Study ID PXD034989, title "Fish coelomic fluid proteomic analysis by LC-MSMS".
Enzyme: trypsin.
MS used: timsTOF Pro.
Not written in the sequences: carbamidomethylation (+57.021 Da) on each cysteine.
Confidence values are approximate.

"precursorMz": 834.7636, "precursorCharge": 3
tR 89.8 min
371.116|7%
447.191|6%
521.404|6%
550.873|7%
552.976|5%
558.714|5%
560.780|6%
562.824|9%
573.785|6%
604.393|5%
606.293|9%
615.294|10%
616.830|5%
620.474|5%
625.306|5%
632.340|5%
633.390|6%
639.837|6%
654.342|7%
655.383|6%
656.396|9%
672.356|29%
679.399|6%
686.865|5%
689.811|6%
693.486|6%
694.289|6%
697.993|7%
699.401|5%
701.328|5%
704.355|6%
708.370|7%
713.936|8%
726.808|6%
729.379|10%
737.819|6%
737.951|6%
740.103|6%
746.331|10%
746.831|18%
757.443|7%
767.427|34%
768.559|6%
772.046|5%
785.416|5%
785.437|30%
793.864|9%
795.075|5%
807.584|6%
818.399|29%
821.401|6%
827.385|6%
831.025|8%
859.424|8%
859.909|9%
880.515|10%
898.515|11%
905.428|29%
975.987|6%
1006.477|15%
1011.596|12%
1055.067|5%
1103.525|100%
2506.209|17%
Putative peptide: EGTASILILLTDGDPTSGETNIER
Estimated probability: 0.90
Other contenders: none in contention
Modifications: none
Molecular formula: C105H176N28O42
Calculated monoisotopic mass: 2501.2497 Da
Explained intensity: 55%
Backbone bonds with an ion: 9 of 23
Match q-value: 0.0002
Source protein: Inter-alpha-trypsin inhibitor heavy chain H3-like (LOC113055482, A0A6P6KZC9)
Protein positions: 366-389
Residues whose order the peaks leave open: E1-L7, T11-D14, G18-E19, T20-R24
Annotated peaks: y5 at 632.340; y7 at 818.399; y8 at 905.428; y9 at 1006.477; y10 at 1103.525; y14^2+ at 746.331; y16^2+ at 859.424; b7 at 672.356; b8 at 785.437; b9 at 898.515; b10 at 1011.596; y14-NH3^2+ at 737.819; y15-H2O^2+ at 793.864; b7-H2O at 654.342; b8-H2O at 767.427; b9-H2O at 880.515; a8 at 757.443; y14^2+ M+1 at 746.831